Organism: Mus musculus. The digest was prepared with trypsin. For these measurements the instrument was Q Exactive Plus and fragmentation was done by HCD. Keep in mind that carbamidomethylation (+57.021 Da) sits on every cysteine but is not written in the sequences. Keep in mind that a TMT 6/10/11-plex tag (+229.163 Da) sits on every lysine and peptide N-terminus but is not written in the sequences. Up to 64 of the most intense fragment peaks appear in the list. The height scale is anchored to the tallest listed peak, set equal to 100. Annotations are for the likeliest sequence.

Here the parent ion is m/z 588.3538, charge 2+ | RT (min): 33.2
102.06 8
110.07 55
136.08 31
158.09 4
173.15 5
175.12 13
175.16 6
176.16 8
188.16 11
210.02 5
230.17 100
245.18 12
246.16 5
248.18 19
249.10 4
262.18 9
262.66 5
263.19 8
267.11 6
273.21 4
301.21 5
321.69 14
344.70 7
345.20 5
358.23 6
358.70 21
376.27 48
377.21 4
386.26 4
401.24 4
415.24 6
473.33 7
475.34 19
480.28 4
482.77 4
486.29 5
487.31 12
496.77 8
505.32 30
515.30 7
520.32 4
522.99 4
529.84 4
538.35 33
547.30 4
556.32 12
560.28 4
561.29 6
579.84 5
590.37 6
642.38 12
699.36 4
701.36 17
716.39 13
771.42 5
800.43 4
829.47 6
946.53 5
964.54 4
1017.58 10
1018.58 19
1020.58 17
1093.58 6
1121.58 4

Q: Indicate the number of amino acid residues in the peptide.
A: Its length is 7 residues.

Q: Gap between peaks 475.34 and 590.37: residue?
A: A difference of 115.03 is observed; it matches aspartate (D), residue mass 115.03.

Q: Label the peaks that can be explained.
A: 230.17: tag ion, 376.27: y(1), 475.34: y(2), 701.36: b(5), 487.31: a(3), 515.30: b(3), 590.37: y(3), 579.84: precursor-NH3++, 345.20: b(1), 800.43: b(6)

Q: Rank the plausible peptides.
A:
* DGIADVK | 95%